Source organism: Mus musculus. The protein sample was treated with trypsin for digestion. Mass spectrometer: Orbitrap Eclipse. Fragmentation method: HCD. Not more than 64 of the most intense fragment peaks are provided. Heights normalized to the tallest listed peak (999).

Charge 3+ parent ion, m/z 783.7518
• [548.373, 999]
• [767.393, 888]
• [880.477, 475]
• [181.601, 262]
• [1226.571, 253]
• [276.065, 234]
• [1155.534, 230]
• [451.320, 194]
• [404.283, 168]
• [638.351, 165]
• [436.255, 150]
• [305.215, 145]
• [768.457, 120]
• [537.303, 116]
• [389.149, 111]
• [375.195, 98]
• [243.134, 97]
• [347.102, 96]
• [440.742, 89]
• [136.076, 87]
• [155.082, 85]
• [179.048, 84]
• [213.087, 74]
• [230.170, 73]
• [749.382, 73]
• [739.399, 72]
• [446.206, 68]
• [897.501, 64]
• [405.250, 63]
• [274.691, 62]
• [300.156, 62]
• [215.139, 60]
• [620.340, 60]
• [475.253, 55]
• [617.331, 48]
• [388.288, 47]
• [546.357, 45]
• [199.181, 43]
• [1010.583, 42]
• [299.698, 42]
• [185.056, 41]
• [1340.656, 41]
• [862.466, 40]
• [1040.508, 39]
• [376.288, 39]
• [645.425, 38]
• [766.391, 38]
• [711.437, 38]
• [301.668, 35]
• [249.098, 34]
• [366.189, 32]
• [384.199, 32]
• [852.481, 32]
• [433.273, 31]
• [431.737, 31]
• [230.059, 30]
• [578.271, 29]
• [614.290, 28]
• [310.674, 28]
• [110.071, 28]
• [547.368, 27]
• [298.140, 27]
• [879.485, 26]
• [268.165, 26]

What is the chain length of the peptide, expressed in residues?
It contains 15 residues.

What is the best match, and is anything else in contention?
* [TMTpro]-MTTELC[Carbamidomethyl]DAILEGYPK[TMTpro]	0.99

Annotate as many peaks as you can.
- 136.076: immonium Y
- 215.139: internal EL-CO
- 243.134: internal EL
- 274.691: y2++
- 276.065: internal C[Carbamidomethyl]D
- 300.156: internal DAI
- 305.215: whole tag
- 347.102: internal C[Carbamidomethyl]DA
- 389.149: internal LC[Carbamidomethyl]D
- 436.255: b1
- 440.742: y5-NH3++
- 451.320: y1
- 537.303: b2
- 548.373: y2
- 620.340: b3-H2O
- 638.351: b3
- 711.437: y3
- 739.399: a4
- 749.382: b4-H2O
- 767.393: b4
- 768.457: y4
- 852.481: a5
- 862.466: b5-H2O
- 879.485: y5-H2O
- 880.477: b5
- 897.501: y5
- 1010.583: y6
- 1040.508: b6
- 1155.534: b7
- 1226.571: b8

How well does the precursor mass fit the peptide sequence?
A theoretical m/z of 783.7490 puts the error at +3.5 ppm.